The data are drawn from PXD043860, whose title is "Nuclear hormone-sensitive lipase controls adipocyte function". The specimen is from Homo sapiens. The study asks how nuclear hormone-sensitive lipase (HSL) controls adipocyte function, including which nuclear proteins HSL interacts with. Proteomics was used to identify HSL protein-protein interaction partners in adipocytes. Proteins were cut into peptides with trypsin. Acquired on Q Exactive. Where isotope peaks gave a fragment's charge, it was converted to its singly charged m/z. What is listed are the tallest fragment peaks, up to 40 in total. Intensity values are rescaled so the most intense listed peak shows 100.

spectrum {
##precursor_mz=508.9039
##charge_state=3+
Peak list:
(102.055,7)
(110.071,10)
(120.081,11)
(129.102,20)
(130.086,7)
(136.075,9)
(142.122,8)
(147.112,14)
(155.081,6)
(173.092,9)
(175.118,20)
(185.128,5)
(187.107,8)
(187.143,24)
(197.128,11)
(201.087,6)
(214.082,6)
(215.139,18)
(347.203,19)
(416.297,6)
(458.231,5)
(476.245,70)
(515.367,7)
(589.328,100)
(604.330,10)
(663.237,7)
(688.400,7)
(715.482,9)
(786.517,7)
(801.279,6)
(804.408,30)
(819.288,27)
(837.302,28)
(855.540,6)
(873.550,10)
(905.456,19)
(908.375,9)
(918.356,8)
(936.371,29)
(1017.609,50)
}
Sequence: ERM[Oxidation]DDSSVLEATR
Posterior probability: 0.99
Error: +0.8 ppm
Intensity explained: 55%
Cleavages seen: 6 of 12
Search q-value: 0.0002
Order taken from the database: E1-D5, A11-T12
Peak assignments: a1 = 102.055; internal AT-18 = 155.081; internal AT = 173.092; y1 = 175.118; internal SV = 187.107; internal EA = 201.087; y3 = 347.203; y4-18 = 458.231; y4 = 476.245; y5 = 589.328; b5 = 663.237; y6 = 688.400; b7-18 = 819.288; b7 = 837.302; a8 = 908.375; b8-18 = 918.356; b8 = 936.371